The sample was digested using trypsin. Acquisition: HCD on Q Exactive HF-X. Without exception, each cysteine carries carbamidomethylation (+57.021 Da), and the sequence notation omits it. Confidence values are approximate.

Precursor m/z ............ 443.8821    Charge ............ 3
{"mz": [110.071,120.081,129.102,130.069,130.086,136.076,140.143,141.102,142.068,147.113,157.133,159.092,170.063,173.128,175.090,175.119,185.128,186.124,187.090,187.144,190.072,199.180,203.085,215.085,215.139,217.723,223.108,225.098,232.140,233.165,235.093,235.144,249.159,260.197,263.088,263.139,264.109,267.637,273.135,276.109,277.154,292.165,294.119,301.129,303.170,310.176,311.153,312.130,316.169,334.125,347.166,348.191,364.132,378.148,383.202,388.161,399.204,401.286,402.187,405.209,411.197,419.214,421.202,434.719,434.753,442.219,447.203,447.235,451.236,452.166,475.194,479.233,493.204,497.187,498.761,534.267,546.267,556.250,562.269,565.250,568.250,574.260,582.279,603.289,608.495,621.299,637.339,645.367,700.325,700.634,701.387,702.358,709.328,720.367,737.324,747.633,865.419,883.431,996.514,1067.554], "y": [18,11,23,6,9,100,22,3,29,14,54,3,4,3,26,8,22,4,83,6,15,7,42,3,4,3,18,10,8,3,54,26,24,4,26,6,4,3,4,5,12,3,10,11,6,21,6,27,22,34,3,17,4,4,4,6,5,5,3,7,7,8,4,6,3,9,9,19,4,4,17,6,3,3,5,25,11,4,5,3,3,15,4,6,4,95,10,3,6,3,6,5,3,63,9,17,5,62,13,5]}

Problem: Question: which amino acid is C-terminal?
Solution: Lysine, i.e. K.

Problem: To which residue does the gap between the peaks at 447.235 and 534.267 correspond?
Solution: Taking the difference yields 87.032, in agreement with serine (S), residue mass 87.032.

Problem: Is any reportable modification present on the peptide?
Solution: None to report.

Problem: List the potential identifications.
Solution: MMALYVSSHYK [99%]

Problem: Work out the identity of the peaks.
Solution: 110.071 = immonium H, 129.102 = y1-H2O, 130.086 = y1-NH3, 136.076 = immonium Y, 147.113 = y1, 157.133 = internal AL-CO, 175.090 = internal MA-CO, 185.128 = internal AL, 203.085 = internal MA, 225.098 = internal SH, 235.093 = a2, 235.144 = internal YV-CO, 249.159 = internal LY-CO, 263.088 = b2, 263.139 = internal YV, 267.637 = y4++, 273.135 = internal HY-CO, 277.154 = internal LY, 292.165 = y2-H2O, 294.119 = internal SSH-H2O, 301.129 = internal HY, 310.176 = y2, 311.153 = y5++, 312.130 = internal SSH, 316.169 = internal MAL, 334.125 = b3, 348.191 = internal ALY, 388.161 = internal SHY, 411.197 = internal VSSH, 442.219 = y7++, 447.235 = y3, 475.194 = internal SSHY, 479.233 = internal MALY, 498.761 = y8++, 534.267 = y4, 603.289 = y5-H2O, 621.299 = y5, 702.358 = y6-H2O, 720.367 = y6, 865.419 = y7-H2O, 883.431 = y7, 996.514 = y8, 1067.554 = y9

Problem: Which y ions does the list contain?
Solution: y1, y2, y3, y4, y5, y6, y7, y8 and y9.